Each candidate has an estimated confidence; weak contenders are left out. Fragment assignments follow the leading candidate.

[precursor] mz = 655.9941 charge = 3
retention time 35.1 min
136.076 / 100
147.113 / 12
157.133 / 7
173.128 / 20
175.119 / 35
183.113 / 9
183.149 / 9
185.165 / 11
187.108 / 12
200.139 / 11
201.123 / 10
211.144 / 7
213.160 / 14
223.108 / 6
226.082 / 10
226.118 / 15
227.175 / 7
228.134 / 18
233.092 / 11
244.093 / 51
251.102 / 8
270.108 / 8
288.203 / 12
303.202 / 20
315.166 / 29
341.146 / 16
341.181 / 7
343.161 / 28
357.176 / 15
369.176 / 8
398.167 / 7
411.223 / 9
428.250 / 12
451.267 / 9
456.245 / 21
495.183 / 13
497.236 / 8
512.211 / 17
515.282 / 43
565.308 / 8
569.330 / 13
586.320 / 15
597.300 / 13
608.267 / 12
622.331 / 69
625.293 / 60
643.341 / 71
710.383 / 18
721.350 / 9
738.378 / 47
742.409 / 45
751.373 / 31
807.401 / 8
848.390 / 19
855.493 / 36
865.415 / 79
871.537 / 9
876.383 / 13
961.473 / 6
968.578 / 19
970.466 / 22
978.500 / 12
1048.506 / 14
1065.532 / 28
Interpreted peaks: 175.12 is y1 +R, 288.20 is y2 +I, 451.27 is y3 +Y, 565.31 is y4 +N, 622.33 is y5 +G, 751.37 is y6 +E, 865.42 is y7 +N, 978.50 is y8 +I, 1065.53 is y9 +S, 211.14 is b2 +IP, 625.29 is b6, 738.38 is b7 +I, 848.39 is y7-NH3, 961.47 is y8-NH3, 1048.51 is y9-NH3, 608.27 is b6-NH3, 721.35 is b7-NH3, 970.47 is b9-H2O, 183.15 is a2, 597.30 is a6, 710.38 is a7, 173.13 is internal SI-CO, 183.11 is internal SI-H2O, 200.14 is internal NI-CO, 201.12 is internal SI, 223.11 is internal YS-CO, 226.12 is internal PQ, 228.13 is internal NI, 233.09 is internal YS-H2O, 251.10 is internal YS, 315.17 is internal SIN, 341.15 is internal PQD, 357.18 is internal INE, 398.17 is internal PQDG, 512.21 is internal PQDGN, 136.08 is Y immonium
Rank 1: IPQDGNIYSINEGNYIR, firm, 99%
Mods: none | Monoisotopic mass: 1964.9592 Da | Matched intensity: 60% | Bonds covered: 12 of 16 | Protein: Fructose-1,6-bisphosphatase class 1 (fbp, B6EPV3) | Residues: 201-217 | Taxon: Aliivibrio salmonicida | Residues whose order the peaks leave open: I1-P2, Q3-N6
Apparently also in the isolation window: GADVLLVGAPDGVK, charge 2, m/z 655.87; its peaks: 147.11 is y1, 244.09 is b3, 303.20 is y3, 343.16 is b4, 456.25 is b5, 515.28 is y5, 569.33 is b6, 586.32 is y6, 643.34 is y7, 742.41 is y8, 855.49 is y9, 968.58 is y10

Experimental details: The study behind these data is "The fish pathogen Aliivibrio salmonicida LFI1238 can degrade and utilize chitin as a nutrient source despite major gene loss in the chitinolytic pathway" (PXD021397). The sample comes from Aliivibrio salmonicida LFI1238. Conditions of this sample: strain: LFI1238; medium: minimal medium with 1% beta-chitin as sole carbon source; time: mid-exponential phase. The proteins were cleaved with trypsin. Instrument used: Q Exactive. Fragmentation used: HCD.